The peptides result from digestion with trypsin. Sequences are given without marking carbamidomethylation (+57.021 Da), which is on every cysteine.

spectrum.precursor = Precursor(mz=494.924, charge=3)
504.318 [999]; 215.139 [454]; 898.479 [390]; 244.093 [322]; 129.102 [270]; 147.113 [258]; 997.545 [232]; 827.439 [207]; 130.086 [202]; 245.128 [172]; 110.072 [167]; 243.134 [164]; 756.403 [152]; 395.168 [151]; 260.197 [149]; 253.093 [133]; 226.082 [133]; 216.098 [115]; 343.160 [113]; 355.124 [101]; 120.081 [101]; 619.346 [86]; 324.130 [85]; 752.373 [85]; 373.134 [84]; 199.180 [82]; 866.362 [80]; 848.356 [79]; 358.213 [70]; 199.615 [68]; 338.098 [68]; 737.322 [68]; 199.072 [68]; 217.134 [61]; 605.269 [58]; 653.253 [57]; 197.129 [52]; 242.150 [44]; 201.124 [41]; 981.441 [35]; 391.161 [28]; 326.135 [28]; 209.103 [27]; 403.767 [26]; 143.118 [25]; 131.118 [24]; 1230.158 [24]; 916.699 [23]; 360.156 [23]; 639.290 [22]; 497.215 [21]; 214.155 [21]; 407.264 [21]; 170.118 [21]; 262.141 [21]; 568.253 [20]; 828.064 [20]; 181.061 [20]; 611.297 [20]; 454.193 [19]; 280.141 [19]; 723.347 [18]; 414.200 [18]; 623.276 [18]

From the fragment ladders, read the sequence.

Precursor record: m/z 494.924 | charge 3+ | neutral mass 1481.750 Da.

y series read C-terminus first; origin at water plus a proton (19.018):
y1 147.113: +128.095 = K
y2 260.197: +113.084 = L/I
y3 407.264: +147.067 = F
y4 504.318: +97.054 = P
y5 619.346: +115.028 = D
y6 756.403: +137.057 = H
y7 827.439: +71.036 = A
y8 898.479: +71.040 = A
y9 997.545: +99.066 = V
Going from the last y ion to the whole peptide (MH+): 485.21 = residues left unassigned

Partial sequence: [gap 485.21]VAAHDPFLK. Read L as L or I.

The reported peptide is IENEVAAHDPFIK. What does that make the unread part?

Gap 485.21 -> IENE (485.212)
Calculated mass 1481.751 Da; observed 1481.750 Da.

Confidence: 99%
Peak assignments: 110.072 [immonium H], 120.081 [immonium F], 129.102 [y1-H2O], 130.086 [y1-NH3], 147.113 [y1], 209.103 [int. AH], 215.139 [a2], 216.098 [int. EN-CO], 217.134 [int. PF-CO], 226.082 [int. EN-H2O], 242.150 [int. VAA], 243.134 [b2], 244.093 [int. EN], 245.128 [int. PF], 253.093 [int. HD], 260.197 [y2], 280.141 [int. AAH], 324.130 [int. AHD], 343.160 [int. NEV], 355.124 [int. ENE-H2O], 358.213 [int. PFI], 360.156 [int. DPF], 373.134 [int. ENE], 395.168 [int. AAHD], 407.264 [y3], 414.200 [int. NEVA], 497.215 [int. HDPF], 504.318 [y4], 619.346 [y5], 756.403 [y6], 827.439 [y7], 898.479 [y8], 997.545 [y9]